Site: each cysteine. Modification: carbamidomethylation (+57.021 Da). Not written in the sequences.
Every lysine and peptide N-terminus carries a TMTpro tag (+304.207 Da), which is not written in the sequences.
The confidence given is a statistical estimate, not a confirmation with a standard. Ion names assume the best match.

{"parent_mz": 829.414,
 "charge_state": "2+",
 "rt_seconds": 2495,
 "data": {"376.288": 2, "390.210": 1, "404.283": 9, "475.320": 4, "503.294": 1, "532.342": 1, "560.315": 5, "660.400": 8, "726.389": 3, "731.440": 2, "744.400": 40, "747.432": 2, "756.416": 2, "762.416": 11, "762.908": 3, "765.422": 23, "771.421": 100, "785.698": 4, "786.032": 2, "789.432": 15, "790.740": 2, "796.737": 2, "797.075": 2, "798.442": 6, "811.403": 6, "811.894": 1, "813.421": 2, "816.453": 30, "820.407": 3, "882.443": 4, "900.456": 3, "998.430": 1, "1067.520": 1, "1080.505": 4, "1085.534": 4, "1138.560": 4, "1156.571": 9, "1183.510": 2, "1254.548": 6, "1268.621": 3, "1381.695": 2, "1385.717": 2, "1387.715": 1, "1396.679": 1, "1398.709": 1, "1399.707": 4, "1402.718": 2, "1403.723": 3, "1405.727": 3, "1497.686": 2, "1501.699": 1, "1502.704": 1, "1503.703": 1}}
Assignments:
  390.210 y3 +QSR
  503.294 y4 +I
  560.315 y5 +G
  744.400 y7 +PS
  998.430 y9 +SS[Phospho]
  1183.510 y11 +GQ
  1254.548 y12 +A
  404.283 b1 +V
  475.320 b2 +A
  532.342 b3 +G
  660.400 b4 +Q
  747.432 b5 +S
  1268.621 b10
  1396.679 b11 +Q
  726.389 y7-H2O
  813.421 y8-H3PO4
  900.456 y9-H3PO4
  1085.534 y11-H3PO4
  1156.571 y12-H3PO4
  816.453 b6-H3PO4
  1080.505 b8-H2O
  376.288 a1
  820.407 prec-H2O²⁺
Putative peptide: VAGQSS[Phospho]PSGIQSR
Match probability: 99%
Bond coverage: 10 of 12
Measured neutral mass: 1656.813 Da

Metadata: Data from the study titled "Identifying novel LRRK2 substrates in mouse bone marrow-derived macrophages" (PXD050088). The biological source of the sample is Mus musculus. Sample conditions: material: bone marrow-derived macrophages. The peptides result from digestion with trypsin. Fragmentation: CID; instrument: Orbitrap Eclipse.